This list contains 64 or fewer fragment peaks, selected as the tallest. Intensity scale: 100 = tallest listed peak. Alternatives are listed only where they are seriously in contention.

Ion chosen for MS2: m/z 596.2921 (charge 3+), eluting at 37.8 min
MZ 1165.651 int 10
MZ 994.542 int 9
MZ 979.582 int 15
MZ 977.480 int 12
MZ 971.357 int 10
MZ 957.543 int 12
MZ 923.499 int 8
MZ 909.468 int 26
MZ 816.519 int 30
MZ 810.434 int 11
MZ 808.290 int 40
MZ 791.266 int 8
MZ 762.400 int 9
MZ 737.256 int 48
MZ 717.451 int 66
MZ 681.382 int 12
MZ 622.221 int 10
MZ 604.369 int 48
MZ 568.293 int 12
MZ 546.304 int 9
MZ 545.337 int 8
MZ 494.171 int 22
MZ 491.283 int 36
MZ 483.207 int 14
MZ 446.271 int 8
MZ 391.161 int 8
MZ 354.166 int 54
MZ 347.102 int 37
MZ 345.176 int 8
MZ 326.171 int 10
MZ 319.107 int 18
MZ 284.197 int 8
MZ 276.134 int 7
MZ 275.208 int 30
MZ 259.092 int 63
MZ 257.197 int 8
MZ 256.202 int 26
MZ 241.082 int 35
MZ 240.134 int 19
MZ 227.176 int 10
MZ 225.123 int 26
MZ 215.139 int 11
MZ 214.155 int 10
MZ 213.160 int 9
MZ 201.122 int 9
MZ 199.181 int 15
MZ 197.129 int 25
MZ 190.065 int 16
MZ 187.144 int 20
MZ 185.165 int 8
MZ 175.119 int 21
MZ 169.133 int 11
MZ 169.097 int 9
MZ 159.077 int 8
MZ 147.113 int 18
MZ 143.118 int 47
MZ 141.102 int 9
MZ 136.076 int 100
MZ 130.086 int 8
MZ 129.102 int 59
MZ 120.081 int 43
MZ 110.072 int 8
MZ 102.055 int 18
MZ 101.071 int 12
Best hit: [Carbamidomethyl]-C[Carbamidomethyl]EFQDAYVLLSEKK (65%) / C[Carbamidomethyl]E[Carbamidomethyl]FQDAYVLLSEKK (10%) / other (25%)
Peak identities for the leading candidate:
MZ 1165.651 int 10 label y10
MZ 994.542 int 9 label ?
MZ 979.582 int 15 label y8
MZ 977.480 int 12 label ?
MZ 971.357 int 10 label b7
MZ 957.543 int 12 label ?
MZ 923.499 int 8 label ?
MZ 909.468 int 26 label ?
MZ 816.519 int 30 label y7
MZ 810.434 int 11 label ?
MZ 808.290 int 40 label b6
MZ 791.266 int 8 label b6-17
MZ 762.400 int 9 label ?
MZ 737.256 int 48 label b5
MZ 717.451 int 66 label y6
MZ 681.382 int 12 label ?
MZ 622.221 int 10 label ?
MZ 604.369 int 48 label y5
MZ 568.293 int 12 label ?
MZ 546.304 int 9 label ?
MZ 545.337 int 8 label ?
MZ 494.171 int 22 label b3
MZ 491.283 int 36 label y4
MZ 483.207 int 14 label ?
MZ 446.271 int 8 label ?
MZ 391.161 int 8 label int. FQD
MZ 354.166 int 54 label ?
MZ 347.102 int 37 label b2
MZ 345.176 int 8 label int. SEK
MZ 326.171 int 10 label ?
MZ 319.107 int 18 label a2
MZ 284.197 int 8 label ?
MZ 276.134 int 7 label int. FQ
MZ 275.208 int 30 label y2
MZ 259.092 int 63 label ?
MZ 257.197 int 8 label y2-18
MZ 256.202 int 26 label ?
MZ 241.082 int 35 label ?
MZ 240.134 int 19 label ?
MZ 227.176 int 10 label int. LL
MZ 225.123 int 26 label ?
MZ 215.139 int 11 label ?
MZ 214.155 int 10 label ?
MZ 213.160 int 9 label int. VL
MZ 201.122 int 9 label int. LS
MZ 199.181 int 15 label int. LL-28
MZ 197.129 int 25 label ?
MZ 190.065 int 16 label a1
MZ 187.144 int 20 label ?
MZ 185.165 int 8 label int. VL-28
MZ 175.119 int 21 label ?
MZ 169.133 int 11 label ?
MZ 169.097 int 9 label ?
MZ 159.077 int 8 label ?
MZ 147.113 int 18 label y1
MZ 143.118 int 47 label ?
MZ 141.102 int 9 label ?
MZ 136.076 int 100 label Imm-Y
MZ 130.086 int 8 label y1-17
MZ 129.102 int 59 label y1-18
MZ 120.081 int 43 label Imm-F
MZ 110.072 int 8 label ?
MZ 102.055 int 18 label Imm-E
MZ 101.071 int 12 label Imm-Q

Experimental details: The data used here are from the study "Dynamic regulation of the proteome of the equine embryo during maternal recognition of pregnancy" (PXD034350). organism=Equus caballus. Experimental condition: material: embryo (conceptus). The peptides result from digestion with trypsin. Precursors were fragmented using HCD; instrument: Q Exactive HF.